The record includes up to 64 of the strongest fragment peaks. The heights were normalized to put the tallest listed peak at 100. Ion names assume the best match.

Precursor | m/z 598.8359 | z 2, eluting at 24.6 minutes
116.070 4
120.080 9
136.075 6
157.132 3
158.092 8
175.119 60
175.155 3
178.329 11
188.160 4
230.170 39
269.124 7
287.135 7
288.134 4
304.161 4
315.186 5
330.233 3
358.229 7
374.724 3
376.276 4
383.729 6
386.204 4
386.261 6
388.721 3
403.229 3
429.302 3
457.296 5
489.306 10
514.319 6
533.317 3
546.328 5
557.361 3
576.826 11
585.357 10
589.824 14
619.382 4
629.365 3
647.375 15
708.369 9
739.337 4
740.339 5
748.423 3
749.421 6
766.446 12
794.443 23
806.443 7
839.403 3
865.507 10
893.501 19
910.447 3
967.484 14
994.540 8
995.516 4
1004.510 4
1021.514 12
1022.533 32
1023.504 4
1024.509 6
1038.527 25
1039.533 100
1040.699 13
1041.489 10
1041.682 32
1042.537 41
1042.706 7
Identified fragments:
120.080	imm. F
158.092	y1-NH3
175.119	y1
230.170	cleaved tag
287.135	y2-NH3
304.161	y2
315.186	b4-H2O(2+)
386.204	y3-NH3
388.721	b5-H2O(2+)
403.229	y3
489.306	b2
533.317	y7(2+)
546.328	b3
619.382	a4
629.365	b4-H2O
647.375	b4
708.369	y6
766.446	a5
794.443	b5
Leading candidate: MK[TMT6plex]GTFVER 0.99
Mods: a TMT 6/10/11-plex tag on K2 | Elemental formula: C50[13C]4H90N13[15N]O14S | Calculated mass: 1195.6586 Da | Bonds covered: 7 of 7 | Protein match: U1 small nuclear ribonucleoprotein A (SNRPA, P09012) | Location: 97-104 | Organism: Homo sapiens | Residues whose order the peaks leave open: none

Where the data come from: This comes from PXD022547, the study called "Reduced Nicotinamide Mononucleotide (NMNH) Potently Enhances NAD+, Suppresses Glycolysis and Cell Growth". Material from Homo sapiens was analysed. The sample: material: cultured cells. Enzyme: trypsin. Note that the data were acquired on Orbitrap Fusion Lumos with HCD fragmentation.